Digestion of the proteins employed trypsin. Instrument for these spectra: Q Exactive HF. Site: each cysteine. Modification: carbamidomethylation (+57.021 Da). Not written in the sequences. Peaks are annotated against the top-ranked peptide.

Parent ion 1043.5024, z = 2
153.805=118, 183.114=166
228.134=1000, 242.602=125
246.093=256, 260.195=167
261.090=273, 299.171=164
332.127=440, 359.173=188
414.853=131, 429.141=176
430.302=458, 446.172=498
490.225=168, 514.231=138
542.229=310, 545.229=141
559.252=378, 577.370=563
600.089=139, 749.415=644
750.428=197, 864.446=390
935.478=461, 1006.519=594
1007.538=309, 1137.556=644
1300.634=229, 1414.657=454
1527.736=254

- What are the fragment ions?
  m/z 260.195: y2 +IK
m/z 430.302: y3 +K[Acetyl]
m/z 577.370: y4 +F
m/z 749.415: y6 +GD
m/z 864.446: y7 +D
m/z 935.478: y8 +A
m/z 1006.519: y9 +A
m/z 1137.556: y10 +M
m/z 1300.634: y11 +Y
m/z 1414.657: y12 +N
m/z 1527.736: y13 +I
m/z 228.134: b2 +LN
m/z 359.173: b3 +M
m/z 559.252: b5 +EA
m/z 542.229: b5-NH3
m/z 261.090: internal-ME
m/z 299.171: internal-AIN
m/z 332.127: internal-MEA
m/z 446.172: internal-NMEA
m/z 490.225: internal-GDFK[Acetyl]

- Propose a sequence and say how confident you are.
  * LNMEAINYMAADGDFK[Acetyl]IK | secure

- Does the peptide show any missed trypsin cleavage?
  None were missed.

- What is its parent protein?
  Galectin-1 (Lgals1, P16045), residues 113 to 130.

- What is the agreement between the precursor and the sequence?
  theoretical_mz=1043.5028; error=-0.4 ppm.